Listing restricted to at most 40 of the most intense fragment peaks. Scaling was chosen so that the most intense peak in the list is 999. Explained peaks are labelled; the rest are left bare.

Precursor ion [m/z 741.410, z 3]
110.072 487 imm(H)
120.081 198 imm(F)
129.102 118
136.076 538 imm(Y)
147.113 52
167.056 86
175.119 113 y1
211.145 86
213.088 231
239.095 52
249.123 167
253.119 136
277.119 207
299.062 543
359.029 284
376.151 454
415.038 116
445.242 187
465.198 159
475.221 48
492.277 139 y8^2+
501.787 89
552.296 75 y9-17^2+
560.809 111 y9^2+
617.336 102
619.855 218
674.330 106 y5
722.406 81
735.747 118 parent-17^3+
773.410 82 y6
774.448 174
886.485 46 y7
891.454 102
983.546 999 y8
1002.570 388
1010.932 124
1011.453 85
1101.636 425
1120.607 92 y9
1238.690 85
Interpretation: (ac)-KYVATLGVEVHPLVFHTNR
Match probability: 90%
Formula: C103H160N28O27
Backbone bonds with an ion: 6 of 18
Protein: GTP-binding nuclear protein Ran (RAN, P62826)
Location: 38-56
Taxon: Homo sapiens
Neutral mass: 2221.208 Da

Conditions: Sample origin: Homo sapiens. The proteins were cleaved with trypsin. The data were collected using HCD fragmentation.